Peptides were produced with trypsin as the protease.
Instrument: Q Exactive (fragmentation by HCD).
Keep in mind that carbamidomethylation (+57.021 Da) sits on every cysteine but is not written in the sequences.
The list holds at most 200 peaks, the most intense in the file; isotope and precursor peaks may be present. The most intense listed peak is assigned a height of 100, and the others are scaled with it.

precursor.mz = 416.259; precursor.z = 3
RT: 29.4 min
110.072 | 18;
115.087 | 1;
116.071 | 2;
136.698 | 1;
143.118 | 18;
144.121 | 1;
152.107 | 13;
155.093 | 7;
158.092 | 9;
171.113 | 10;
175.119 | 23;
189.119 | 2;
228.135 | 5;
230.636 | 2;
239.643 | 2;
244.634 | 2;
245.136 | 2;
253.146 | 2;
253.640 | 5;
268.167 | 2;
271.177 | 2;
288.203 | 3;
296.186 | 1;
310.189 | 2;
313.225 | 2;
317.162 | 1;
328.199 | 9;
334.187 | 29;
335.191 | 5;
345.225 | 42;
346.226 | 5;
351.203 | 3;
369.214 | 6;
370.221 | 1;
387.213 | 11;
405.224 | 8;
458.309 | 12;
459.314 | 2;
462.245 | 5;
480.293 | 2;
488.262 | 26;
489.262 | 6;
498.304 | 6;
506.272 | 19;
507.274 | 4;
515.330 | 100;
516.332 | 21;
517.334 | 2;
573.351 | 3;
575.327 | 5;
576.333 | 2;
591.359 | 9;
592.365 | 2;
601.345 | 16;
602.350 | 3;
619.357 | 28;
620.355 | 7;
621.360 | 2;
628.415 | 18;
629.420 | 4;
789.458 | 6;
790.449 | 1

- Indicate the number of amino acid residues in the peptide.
  11 residues long.

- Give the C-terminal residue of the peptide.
  Arginine (R).

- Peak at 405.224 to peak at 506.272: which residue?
  Peak-to-peak difference 101.048; matches threonine (T), residue mass 101.048.

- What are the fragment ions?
  110.07 Imm-H | 143.12 internal-LG-CO | 144.12 internal-LG-CO+i | 158.09 y1-NH3 | 171.11 internal-LG | 175.12 y1 | 228.14 internal-GLG | 244.63 b4-H2O^2 | 253.64 b4^2 | 268.17 internal-K(+68.03)A | 271.18 y2-NH3 | 288.20 y2 | 317.16 b2-NH3 | 328.20 y3-NH3 | 334.19 b2 | 335.19 b2+i | 345.23 y3 | 346.23 y3+i | 351.20 internal-K(+68.03)AT-H2O | 369.21 internal-K(+68.03)AT | 370.22 internal-K(+68.03)AT+i | 387.21 b3-H2O | 405.22 b3 | 458.31 y4 | 459.31 y4+i | 480.29 b9^2 | 488.26 b4-H2O | 489.26 b4-H2O+i | 498.30 y5-NH3 | 506.27 b4 | 507.27 b4+i | 515.33 y5 | 516.33 y5+i | 517.33 y5+2i | 591.36 a5 | 592.37 a5+i | 601.35 b5-H2O | 602.35 b5-H2O+i | 619.36 b5 | 620.36 b5+i | 621.36 b5+2i | 628.42 y6 | 629.42 y6+i | 789.46 b7

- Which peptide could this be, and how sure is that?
  HK(+68.03)ATLLGLGLR
Confidence in the match: very strong

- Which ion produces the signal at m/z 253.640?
  The peak at m/z 253.640 belongs to b4^2, i.e. the first 4 residues (HKAT), charge 2+.